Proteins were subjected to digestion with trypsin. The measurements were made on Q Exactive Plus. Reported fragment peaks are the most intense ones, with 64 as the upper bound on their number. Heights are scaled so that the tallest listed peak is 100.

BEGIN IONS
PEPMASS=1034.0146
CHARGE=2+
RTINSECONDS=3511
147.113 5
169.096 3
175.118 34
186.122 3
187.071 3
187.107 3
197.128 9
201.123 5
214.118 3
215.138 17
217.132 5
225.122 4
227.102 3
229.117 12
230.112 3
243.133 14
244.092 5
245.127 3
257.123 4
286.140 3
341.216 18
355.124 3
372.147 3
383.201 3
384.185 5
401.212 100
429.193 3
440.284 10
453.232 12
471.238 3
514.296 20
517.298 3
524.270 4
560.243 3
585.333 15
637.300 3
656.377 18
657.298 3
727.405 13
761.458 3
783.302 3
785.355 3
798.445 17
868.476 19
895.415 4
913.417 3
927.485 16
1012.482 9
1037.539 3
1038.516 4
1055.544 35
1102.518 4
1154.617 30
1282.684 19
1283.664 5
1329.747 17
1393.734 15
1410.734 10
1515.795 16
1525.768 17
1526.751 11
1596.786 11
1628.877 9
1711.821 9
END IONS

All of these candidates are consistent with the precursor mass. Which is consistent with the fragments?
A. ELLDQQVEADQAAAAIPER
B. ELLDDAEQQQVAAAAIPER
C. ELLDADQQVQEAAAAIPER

C, which is ELLDADQQVQEAAAAIPER. The counts of b and y ions that match are 11 for A, 13 for B and 21 for C.

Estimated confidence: 90%
Annotated peaks:
mz,ion
175.118,y1
187.071,internal DA
201.123,internal LD-CO
214.118,internal AAA
215.138,a2
225.122,b2-H2O
227.102,internal PE
229.117,internal LD
243.133,b2
244.092,internal DQ
257.123,internal QQ
372.147,internal DQQ
383.201,y3-H2O
384.185,y3-NH3
401.212,y3
453.232,b4-H2O
471.238,b4
514.296,y4
524.270,b5-H2O
585.333,y5
656.377,y6
657.298,b6
727.405,y7
785.355,b7
798.445,y8
895.415,b8-H2O
913.417,b8
927.485,y9
1012.482,b9
1037.539,y10-H2O
1038.516,y10-NH3
1055.544,y10
1154.617,y11
1282.684,y12
1410.734,y13
1525.768,y14
1596.786,y15
1711.821,y16
Likely also present: IINVIGEPVDEKGPIFLSK [z=2] - y1 147.113, b3 341.216, b4 440.284, y14 1515.795, y15 1628.877